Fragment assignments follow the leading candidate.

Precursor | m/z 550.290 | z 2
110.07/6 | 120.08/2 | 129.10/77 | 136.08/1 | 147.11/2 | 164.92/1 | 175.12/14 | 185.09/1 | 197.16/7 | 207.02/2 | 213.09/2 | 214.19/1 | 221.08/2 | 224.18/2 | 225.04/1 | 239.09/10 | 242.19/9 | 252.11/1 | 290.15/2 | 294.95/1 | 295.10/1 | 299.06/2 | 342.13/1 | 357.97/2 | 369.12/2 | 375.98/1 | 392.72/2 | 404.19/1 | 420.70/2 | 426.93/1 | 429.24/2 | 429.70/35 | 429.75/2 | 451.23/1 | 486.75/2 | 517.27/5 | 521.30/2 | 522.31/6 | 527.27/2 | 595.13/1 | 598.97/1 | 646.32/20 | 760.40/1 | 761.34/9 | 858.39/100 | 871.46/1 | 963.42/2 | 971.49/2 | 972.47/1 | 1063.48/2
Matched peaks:
175.12: y1 +R
290.15: y2 +D
404.19: y3 +N
517.27: y4 +I
646.32: y5 +E
761.34: y6 +D
858.39: y7 +P
429.70: y7(2+)
242.19: b2 +KI
420.70: y7-H2O(2+)
224.18: b2-H2O
214.19: a2
185.09: internal PD-CO
213.09: internal PD
342.13: internal PDE
Match: KIPDEINDR, 99%
Bonds covered: 7 of 8
Order not shown by the fragments: K1-I2

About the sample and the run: Species of origin: Homo sapiens. Method used for fragmentation: HCD.